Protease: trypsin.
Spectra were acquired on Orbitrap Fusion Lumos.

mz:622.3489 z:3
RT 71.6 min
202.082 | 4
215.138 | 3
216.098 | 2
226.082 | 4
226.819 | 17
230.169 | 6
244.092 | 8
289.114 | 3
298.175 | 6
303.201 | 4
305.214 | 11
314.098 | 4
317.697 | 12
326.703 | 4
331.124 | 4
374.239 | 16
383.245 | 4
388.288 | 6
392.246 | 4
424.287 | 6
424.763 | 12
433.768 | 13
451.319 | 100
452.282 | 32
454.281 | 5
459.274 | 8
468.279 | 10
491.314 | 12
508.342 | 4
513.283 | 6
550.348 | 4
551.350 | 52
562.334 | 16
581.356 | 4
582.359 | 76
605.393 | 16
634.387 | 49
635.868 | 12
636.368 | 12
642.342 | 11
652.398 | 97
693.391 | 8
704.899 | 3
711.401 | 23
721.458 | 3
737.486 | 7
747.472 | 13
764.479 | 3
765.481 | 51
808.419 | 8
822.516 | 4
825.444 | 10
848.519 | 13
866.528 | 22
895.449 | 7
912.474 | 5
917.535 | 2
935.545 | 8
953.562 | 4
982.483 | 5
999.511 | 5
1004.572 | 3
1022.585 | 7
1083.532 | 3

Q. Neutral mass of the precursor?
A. Computed: 1864.025 Da. Method: (m/z − 1.00728) × 3.

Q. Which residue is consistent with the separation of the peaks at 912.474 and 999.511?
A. The gap comes to 87.037. The residue that fits is serine (S), residue mass 87.032.

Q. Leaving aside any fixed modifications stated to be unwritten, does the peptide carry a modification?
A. Yes (a TMTpro tag on the N-terminus and a TMTpro tag on K11).

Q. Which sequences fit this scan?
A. (+304.21)-FVTLTSSNEMK(+304.21) (confident, 99%)

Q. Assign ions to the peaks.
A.
internal-SN	202.082
internal-TL	215.138
internal-NE-CO	216.098
internal-NE-H2O	226.082
internal-NE	244.092
internal-SSN	289.114
tag ion	305.214
internal-SNE	331.124
a1	424.287
y1	451.319
b1	452.282
b2	551.350
y2	582.359
b3-H2O	634.387
b3	652.398
y3-H2O	693.391
y3	711.401
a4	737.486
b4-H2O	747.472
b4	765.481
y4-NH3	808.419
y4	825.444
b5-H2O	848.519
b5	866.528
y5-NH3	895.449
y5	912.474
b6-H2O	935.545
b6	953.562
y6-NH3	982.483
y6	999.511
b7-H2O	1022.585
y7-NH3	1083.532

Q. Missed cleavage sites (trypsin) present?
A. Zero.

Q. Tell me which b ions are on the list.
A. b1, b2, b3, b4, b5 and b6.